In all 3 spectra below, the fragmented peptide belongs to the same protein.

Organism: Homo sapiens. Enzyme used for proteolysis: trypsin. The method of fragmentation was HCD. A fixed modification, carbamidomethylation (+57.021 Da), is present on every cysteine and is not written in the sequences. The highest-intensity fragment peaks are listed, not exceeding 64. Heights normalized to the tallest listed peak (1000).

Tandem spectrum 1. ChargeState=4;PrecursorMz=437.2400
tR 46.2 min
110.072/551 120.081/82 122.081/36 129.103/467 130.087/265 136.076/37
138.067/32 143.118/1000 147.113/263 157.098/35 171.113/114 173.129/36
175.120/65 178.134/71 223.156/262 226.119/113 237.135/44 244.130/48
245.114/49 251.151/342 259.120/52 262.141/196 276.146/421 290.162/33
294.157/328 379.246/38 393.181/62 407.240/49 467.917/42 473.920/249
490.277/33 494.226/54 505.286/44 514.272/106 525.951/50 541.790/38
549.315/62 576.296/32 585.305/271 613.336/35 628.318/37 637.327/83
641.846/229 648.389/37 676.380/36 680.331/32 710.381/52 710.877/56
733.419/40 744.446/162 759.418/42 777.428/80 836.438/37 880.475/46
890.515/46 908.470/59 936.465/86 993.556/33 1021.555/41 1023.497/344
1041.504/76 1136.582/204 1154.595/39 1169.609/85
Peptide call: GLGVHLSFVRSVTMDK
Confidence in the match: 99%
Annotation:
110.072/551[H immonium] 120.081/82[F immonium] 122.081/36[?] 129.103/467[y1-H2O] 130.087/265[y1-NH3] 136.076/37[?]
138.067/32[?] 143.118/1000[a2] 147.113/263[y1] 157.098/35[int. GV] 171.113/114[b2] 173.129/36[?]
175.120/65[?] 178.134/71[?] 223.156/262[int. HL-CO] 226.119/113[?] 237.135/44[int. VH] 244.130/48[y2-H2O]
245.114/49[y2-NH3] 251.151/342[int. HL] 259.120/52[?] 262.141/196[y2] 276.146/421[?] 290.162/33[?]
294.157/328[int. GVH] 379.246/38[?] 393.181/62[y3] 407.240/49[int. LGVH] 467.917/42[?] 473.920/249[y12(3+)]
490.277/33[int. SFVR] 494.226/54[y4] 505.286/44[?] 514.272/106[?] 525.951/50[y14(3+)] 541.790/38[y9(2+)]
549.315/62[?] 576.296/32[y10-H2O(2+)] 585.305/271[y10(2+)] 613.336/35[?] 628.318/37[?] 637.327/83[?]
641.846/229[y11(2+)] 648.389/37[?] 676.380/36[?] 680.331/32[y6] 710.381/52[y12(2+)] 710.877/56[y12(2+) iso1]
733.419/40[?] 744.446/162[?] 759.418/42[?] 777.428/80[?] 836.438/37[y7] 880.475/46[?]
890.515/46[?] 908.470/59[?] 936.465/86[?] 993.556/33[?] 1021.555/41[?] 1023.497/344[?]
1041.504/76[?] 1136.582/204[?] 1154.595/39[?] 1169.609/85[y10]

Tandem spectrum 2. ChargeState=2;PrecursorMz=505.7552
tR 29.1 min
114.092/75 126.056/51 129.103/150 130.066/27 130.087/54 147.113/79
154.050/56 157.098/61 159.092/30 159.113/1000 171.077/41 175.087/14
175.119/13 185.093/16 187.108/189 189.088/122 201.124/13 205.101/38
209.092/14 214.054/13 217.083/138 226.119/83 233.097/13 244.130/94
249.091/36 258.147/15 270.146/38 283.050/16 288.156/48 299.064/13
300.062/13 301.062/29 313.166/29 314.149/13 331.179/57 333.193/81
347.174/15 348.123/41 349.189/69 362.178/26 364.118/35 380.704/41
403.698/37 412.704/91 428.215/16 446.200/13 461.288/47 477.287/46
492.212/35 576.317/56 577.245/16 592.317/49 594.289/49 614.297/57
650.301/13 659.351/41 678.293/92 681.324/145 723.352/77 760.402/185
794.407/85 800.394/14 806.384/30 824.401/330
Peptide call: SVTM[+15.9949]DKWK
Confidence in the match: 99%
Annotation:
114.092/75[?] 126.056/51[?] 129.103/150[y1-H2O] 130.066/27[?] 130.087/54[y1-NH3] 147.113/79[y1]
154.050/56[?] 157.098/61[?] 159.092/30[W immonium] 159.113/1000[a2] 171.077/41[?] 175.087/14[?]
175.119/13[?] 185.093/16[?] 187.108/189[b2] 189.088/122[?] 201.124/13[int. VT] 205.101/38[?]
209.092/14[?] 214.054/13[?] 217.083/138[?] 226.119/83[?] 233.097/13[?] 244.130/94[int. DK]
249.091/36[int. TM[+15.9949]] 258.147/15[?] 270.146/38[b3-H2O] 283.050/16[?] 288.156/48[b3] 299.064/13[?]
300.062/13[?] 301.062/29[?] 313.166/29[?] 314.149/13[?] 331.179/57[?] 333.193/81[y2]
347.174/15[?] 348.123/41[?] 349.189/69[?] 362.178/26[y5(2+)] 364.118/35[int. TM[+15.9949]D] 380.704/41[y6-CH4SO(2+)]
403.698/37[y6-H2O(2+)] 412.704/91[y6(2+)] 428.215/16[?] 446.200/13[?] 461.288/47[y3] 477.287/46[?]
492.212/35[int. TM[+15.9949]DK] 576.317/56[y4] 577.245/16[int. M[+15.9949]DKW] 592.317/49[?] 594.289/49[?] 614.297/57[?]
650.301/13[?] 659.351/41[y5-CH4SO] 678.293/92[?] 681.324/145[?] 723.352/77[y5] 760.402/185[y6-CH4SO]
794.407/85[?] 800.394/14[b7-CH4SO] 806.384/30[y6-H2O] 824.401/330[y6]

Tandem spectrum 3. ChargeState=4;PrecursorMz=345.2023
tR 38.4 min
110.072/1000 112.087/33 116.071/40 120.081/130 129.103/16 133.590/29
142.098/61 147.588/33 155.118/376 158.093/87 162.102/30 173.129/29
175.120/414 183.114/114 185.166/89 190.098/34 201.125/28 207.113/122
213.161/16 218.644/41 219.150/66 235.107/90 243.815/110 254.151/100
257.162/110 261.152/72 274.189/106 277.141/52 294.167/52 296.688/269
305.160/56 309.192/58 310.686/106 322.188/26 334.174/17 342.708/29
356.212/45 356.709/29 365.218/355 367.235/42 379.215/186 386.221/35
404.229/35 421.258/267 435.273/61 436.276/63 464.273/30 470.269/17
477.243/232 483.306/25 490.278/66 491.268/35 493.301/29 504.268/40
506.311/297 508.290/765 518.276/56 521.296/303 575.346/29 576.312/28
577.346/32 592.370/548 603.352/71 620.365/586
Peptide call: HRGLGVHLSFVR
Confidence in the match: 99%
Annotation:
110.072/1000[H immonium] 112.087/33[R-NH3 immonium] 116.071/40[?] 120.081/130[F immonium] 129.103/16[?] 133.590/29[?]
142.098/61[?] 147.588/33[b2(2+)] 155.118/376[?] 158.093/87[y1-NH3] 162.102/30[?] 173.129/29[int. LS-CO]
175.120/414[y1] 183.114/114[int. LS-H2O] 185.166/89[?] 190.098/34[?] 201.125/28[int. LS] 207.113/122[int. SF-CO]
213.161/16[?] 218.644/41[?] 219.150/66[?] 235.107/90[int. SF] 243.815/110[?] 254.151/100[?]
257.162/110[y2-NH3] 261.152/72[b5(2+)] 274.189/106[y2] 277.141/52[b2-NH3] 294.167/52[b2] 296.688/269[?]
305.160/56[?] 309.192/58[?] 310.686/106[b6(2+)] 322.188/26[?] 334.174/17[?] 342.708/29[?]
356.212/45[?] 356.709/29[?] 365.218/355[?] 367.235/42[?] 379.215/186[b7(2+)] 386.221/35[?]
404.229/35[y3-NH3] 421.258/267[y3] 435.273/61[?] 436.276/63[?] 464.273/30[b4] 470.269/17[b9-H2O(2+)]
477.243/232[?] 483.306/25[?] 490.278/66[y4-H2O] 491.268/35[y4-NH3] 493.301/29[a5] 504.268/40[b5-NH3]
506.311/297[?] 508.290/765[y4] 518.276/56[?] 521.296/303[b5] 575.346/29[?] 576.312/28[?]
577.346/32[?] 592.370/548[a6] 603.352/71[?] 620.365/586[b6]

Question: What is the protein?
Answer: ADP-ribosylation factor GTPase-activating protein 1 (ARFGAP1, Q8N6T3).

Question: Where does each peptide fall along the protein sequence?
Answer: HRGLGVHLSFVR (49-60), GLGVHLSFVRSVTMDK (51-66), SVTMDKWK (61-68).

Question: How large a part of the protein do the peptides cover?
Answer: Out of 406 residues, 20; that is 5%.